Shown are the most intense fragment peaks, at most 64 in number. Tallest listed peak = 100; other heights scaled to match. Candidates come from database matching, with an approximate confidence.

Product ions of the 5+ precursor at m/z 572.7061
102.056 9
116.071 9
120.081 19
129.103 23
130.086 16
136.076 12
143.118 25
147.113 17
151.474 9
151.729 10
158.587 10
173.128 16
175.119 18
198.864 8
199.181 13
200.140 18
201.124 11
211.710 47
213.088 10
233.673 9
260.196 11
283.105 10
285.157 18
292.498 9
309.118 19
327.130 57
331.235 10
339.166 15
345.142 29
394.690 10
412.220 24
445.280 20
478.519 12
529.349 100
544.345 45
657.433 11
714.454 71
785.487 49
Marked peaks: y1 (147.113) | y2 (260.196) | y3 (331.235) | y4 (445.280) | y5 (544.345) | y6 (657.433) | y7 (714.454) | y8 (785.487) | b3 (345.142) | y1-H2O (129.103) | y1-NH3 (130.086) | b2-H2O (213.088) | b3-H2O (327.130) | a1 (102.056) | VT-CO internal (173.128) | VT internal (201.124) | VNA internal (285.157) | immonium F (120.081)
Peptide: ETNIPVFHDDQHGTAIVTVAGLVNALK, very likely, 90%
Mods: none | Elemental formula: C127H203N35O40 | Theoretical neutral mass: 2858.4927 Da | Error: +0.5 ppm | Matched intensity: 53% | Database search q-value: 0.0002 | Taxon: Bacillus subtilis

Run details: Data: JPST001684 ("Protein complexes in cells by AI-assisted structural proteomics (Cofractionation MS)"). The biological material was derived from Bacillus subtilis subsp. subtilis str. 168. Sample conditions: strain: 168. The digestion used trypsin. The spectra were recorded on Q Exactive.